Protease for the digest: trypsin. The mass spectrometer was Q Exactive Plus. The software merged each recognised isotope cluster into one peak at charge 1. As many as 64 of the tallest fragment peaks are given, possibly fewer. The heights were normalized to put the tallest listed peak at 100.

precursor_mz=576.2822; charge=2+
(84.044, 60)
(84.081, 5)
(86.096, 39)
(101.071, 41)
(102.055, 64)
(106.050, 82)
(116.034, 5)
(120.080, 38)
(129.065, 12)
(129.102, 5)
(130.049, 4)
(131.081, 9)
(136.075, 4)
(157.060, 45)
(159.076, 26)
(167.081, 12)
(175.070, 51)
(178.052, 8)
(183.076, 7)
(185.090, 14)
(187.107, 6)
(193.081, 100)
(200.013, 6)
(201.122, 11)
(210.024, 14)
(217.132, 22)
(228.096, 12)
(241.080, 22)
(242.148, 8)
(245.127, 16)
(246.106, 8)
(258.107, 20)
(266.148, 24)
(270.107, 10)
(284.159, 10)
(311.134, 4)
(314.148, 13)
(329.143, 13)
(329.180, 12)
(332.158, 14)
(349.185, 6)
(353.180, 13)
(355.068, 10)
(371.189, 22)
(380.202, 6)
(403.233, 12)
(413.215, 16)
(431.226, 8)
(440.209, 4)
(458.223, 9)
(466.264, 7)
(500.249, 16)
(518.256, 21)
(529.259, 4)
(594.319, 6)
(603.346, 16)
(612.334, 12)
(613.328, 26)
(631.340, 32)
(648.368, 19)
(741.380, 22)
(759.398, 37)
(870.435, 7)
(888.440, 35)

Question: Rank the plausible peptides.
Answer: FPSVSLQEASS
How sure: 0.99

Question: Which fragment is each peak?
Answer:
106.050 → y1
193.081 → y2
245.127 → b2
332.158 → b3
431.226 → b4
518.256 → b5
631.340 → b6
759.398 → b7
888.440 → b8
175.070 → y2-H2O
246.106 → y3-H2O
314.148 → b3-H2O
413.215 → b4-H2O
500.249 → b5-H2O
613.328 → b6-H2O
870.435 → b8-H2O
217.132 → a2
403.233 → a4
603.346 → a6
131.081 → internal AS-CO
159.076 → internal AS
167.081 → internal PS-H2O
185.090 → internal PS
187.107 → internal SV
201.122 → internal SL
242.148 → internal LQ
258.107 → internal QE
266.148 → internal PSV-H2O
284.159 → internal PSV
311.134 → internal QEA-H2O
329.143 → internal QEA
329.180 → internal SLQ
353.180 → internal LQE-H2O
371.189 → internal LQE
458.223 → internal SLQE
612.334 → internal PSVSLQ
84.044 → imm E-H2O
86.096 → imm L/I
101.071 → imm Q
102.055 → imm E
120.080 → imm F

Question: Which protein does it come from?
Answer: Proline-rich protein 4 (PRR4, Q16378), residues 107 to 117.

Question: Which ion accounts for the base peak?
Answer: m/z 193.081, ion y2, the last 2 residues (SS), charge 1+.